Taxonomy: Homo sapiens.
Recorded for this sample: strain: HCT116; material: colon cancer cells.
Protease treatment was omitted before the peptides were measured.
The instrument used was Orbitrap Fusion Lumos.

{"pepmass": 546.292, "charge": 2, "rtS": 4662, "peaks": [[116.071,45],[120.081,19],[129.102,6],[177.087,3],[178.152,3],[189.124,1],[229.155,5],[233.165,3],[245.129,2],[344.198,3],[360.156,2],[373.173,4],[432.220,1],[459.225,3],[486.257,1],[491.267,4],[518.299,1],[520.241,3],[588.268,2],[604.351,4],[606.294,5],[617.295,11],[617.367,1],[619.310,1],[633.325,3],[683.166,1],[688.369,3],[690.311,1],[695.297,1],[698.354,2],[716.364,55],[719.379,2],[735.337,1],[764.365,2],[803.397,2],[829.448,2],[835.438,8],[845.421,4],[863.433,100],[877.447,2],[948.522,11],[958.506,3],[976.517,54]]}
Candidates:
#1 KEDPFVFIP: 99%
Modified residues: none
Elemental formula: C54H78N10O14
Explained intensity: 88%
Protein's organism: Homo sapiens
Observed mass: 1090.569 Da
Fragment matches:
116.071	y(1)
229.155	y(2)
373.173	b(3)
617.295	b(5)
716.364	b(6)
863.433	b(7)
432.220	b(7)++
976.517	b(8)
698.354	b(6)-H2O
845.421	b(7)-H2O
958.506	b(8)-H2O
688.369	a(6)
835.438	a(7)
948.522	a(8)
245.129	int. PF
344.198	int. PFV
360.156	int. DPF
459.225	int. DPFV
491.267	int. PFVF
604.351	int. PFVFI
120.081	immonium F